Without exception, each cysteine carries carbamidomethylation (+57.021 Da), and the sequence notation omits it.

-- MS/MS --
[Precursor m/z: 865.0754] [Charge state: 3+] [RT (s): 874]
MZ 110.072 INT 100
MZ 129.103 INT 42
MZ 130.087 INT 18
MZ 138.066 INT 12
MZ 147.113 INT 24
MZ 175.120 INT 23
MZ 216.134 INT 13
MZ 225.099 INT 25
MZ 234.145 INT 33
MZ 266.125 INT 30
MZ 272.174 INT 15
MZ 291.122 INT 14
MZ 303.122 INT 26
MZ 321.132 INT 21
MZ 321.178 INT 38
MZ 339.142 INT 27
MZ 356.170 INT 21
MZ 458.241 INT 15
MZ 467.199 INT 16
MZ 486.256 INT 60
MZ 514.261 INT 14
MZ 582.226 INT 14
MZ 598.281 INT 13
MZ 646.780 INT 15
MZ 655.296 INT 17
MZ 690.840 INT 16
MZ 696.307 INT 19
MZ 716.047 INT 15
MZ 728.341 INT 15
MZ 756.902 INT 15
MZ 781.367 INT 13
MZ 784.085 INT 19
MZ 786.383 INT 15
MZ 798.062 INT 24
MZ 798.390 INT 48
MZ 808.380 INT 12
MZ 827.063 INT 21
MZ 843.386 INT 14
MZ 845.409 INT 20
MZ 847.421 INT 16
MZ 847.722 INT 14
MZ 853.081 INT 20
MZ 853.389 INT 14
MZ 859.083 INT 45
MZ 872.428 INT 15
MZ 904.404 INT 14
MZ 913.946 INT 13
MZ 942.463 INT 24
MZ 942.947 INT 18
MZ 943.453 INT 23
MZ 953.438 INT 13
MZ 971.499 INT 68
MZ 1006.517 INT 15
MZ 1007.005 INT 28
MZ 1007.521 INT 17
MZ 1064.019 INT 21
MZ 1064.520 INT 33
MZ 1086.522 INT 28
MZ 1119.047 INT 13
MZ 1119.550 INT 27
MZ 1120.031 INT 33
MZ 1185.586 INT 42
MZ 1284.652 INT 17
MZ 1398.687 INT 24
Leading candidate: NSHQN(deam)KGHYQNVVDVREEHSSK (confidence 98%)
Modifications: deamidation on N5
Molecular formula: C107H165N37O39
Calculated mass: 2592.2065 Da
Error: -0.8 ppm
Matched intensity: 66%
Source protein: Semenogelin-2 (SEMG2, Q02383)
Protein's organism: Homo sapiens
Precursor neutral mass: 2592.204 Da
Annotation: 110.072 (imm. H), 129.103 (y1-H2O), 130.087 (y1-NH3), 147.113 (y1), 216.134 (y2-H2O), 225.099 (b4-H2O 2+), 234.145 (y2), 266.125 (HQ internal), 321.132 (b3-H2O), 321.178 (y3), 339.142 (b3), 458.241 (y4), 467.199 (b4), 486.256 (y8 2+), 514.261 (VREE internal), 582.226 (b5), 646.780 (b11-NH3 2+), 655.296 (b11 2+), 690.840 (y12-H2O 2+), 696.307 (b12-NH3 2+), 827.063 (y21 3+), 845.409 (y14 2+), 859.083 (precursor-H2O 3+), 872.428 (y7), 904.404 (b8), 913.946 (y15 2+), 942.463 (y16 2+), 971.499 (y8), 1006.517 (y17 2+), 1064.019 (y18 2+), 1064.520 (y18 2+ isotope), 1086.522 (y9), 1119.047 (y19-H2O 2+), 1119.550 (y19-NH3 2+), 1185.586 (y10), 1284.652 (y11), 1398.687 (y12)

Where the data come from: Material from Homo sapiens was analysed. The study assesses protamine isoforms and post-translational modifications in human sperm to find how they differ in infertile men with reduced sperm motility or low sperm count. Sperm from fertile normozoospermic men, infertile asthenozoospermic men and infertile oligoasthenoteratozoospermic men were analysed by top-down and bottom-up LC-MS. These bottom-up runs digest gel-isolated protamine bands with trypsin, chymotrypsin or elastase. Experimental condition: material: sperm; extract: acid-extracted protamines, gel bands of protamine 1 and 2. Digestion protease: trypsin. Instrument used: Orbitrap Fusion Lumos.